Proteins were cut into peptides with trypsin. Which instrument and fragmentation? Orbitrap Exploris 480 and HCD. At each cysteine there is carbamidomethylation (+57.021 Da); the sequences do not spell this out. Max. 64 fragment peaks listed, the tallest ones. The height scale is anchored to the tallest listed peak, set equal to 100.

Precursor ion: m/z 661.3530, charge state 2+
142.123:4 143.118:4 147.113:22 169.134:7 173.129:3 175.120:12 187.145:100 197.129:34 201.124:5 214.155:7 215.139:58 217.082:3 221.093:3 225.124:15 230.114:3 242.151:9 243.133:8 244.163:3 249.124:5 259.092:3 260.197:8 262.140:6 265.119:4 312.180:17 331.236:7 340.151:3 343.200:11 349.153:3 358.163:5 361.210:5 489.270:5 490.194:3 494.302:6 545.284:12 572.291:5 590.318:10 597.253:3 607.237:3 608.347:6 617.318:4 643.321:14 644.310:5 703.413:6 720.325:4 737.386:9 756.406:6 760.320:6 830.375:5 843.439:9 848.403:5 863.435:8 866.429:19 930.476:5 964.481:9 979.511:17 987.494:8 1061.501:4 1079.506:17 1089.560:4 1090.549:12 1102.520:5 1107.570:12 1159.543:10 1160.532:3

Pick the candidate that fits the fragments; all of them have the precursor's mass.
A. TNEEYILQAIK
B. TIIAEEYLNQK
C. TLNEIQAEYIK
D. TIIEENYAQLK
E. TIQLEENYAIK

Choice E (TIQLEENYAIK). Matched b and y ions per candidate: 3 for A, 3 for B, 5 for C, 4 for D and 11 for E.

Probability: 99%
Explained peaks:
147.113  y1
187.145  a2
197.129  b2-H2O
214.155  int IQ-CO
215.139  b2
225.124  int LE-H2O
242.151  int IQ
243.133  int LE
259.092  int EE
260.197  y2
331.236  y3
343.200  b3
349.153  int NYA
494.302  y4
545.284  y9-H2O++
608.347  y5
737.386  y6
866.429  y7
979.511  y8
1089.560  y9-H2O
1090.549  y9-NH3
1107.570  y9